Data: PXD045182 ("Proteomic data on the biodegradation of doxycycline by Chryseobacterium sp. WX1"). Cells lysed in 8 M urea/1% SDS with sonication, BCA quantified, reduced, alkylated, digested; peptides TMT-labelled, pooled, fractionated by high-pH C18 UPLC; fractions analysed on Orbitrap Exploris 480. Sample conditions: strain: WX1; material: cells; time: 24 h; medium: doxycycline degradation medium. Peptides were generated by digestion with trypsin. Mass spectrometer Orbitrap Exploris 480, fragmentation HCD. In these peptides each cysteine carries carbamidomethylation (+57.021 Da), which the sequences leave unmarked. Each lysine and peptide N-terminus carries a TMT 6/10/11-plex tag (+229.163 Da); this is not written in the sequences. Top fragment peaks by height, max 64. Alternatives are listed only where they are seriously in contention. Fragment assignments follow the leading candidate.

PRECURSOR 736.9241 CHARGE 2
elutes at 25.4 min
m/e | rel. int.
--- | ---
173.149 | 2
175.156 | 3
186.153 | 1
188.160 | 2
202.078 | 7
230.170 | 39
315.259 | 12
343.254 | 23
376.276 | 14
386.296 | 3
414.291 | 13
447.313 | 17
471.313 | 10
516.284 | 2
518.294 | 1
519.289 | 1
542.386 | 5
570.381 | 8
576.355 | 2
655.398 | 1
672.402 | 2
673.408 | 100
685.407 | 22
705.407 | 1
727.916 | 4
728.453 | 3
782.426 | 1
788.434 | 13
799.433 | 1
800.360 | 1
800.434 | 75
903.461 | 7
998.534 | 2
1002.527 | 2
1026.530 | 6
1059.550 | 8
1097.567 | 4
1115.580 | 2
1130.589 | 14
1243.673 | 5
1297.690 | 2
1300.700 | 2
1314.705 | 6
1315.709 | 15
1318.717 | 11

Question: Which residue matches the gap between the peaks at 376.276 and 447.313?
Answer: The residue matching the gap of 71.037 is alanine (A), residue mass 71.037.

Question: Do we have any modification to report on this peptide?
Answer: No.

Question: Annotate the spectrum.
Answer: {"376.276": "y1", "447.313": "y2", "576.355": "y3", "673.408": "y4", "788.434": "y5", "903.461": "y6", "1002.527": "y7", "1059.550": "y8", "1130.589": "y9", "343.254": "b1", "414.291": "b2", "471.313": "b3", "570.381": "b4", "685.407": "b5", "800.434": "b6", "1026.530": "b8", "1097.567": "b9", "655.398": "y4-H2O", "782.426": "b6-H2O", "315.259": "a1", "386.296": "a2", "542.386": "a4", "998.534": "a8", "727.916": "precursor-H2O++", "230.170": "whole tag"}

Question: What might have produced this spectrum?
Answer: LAGVDDPEAK (prob. 99%)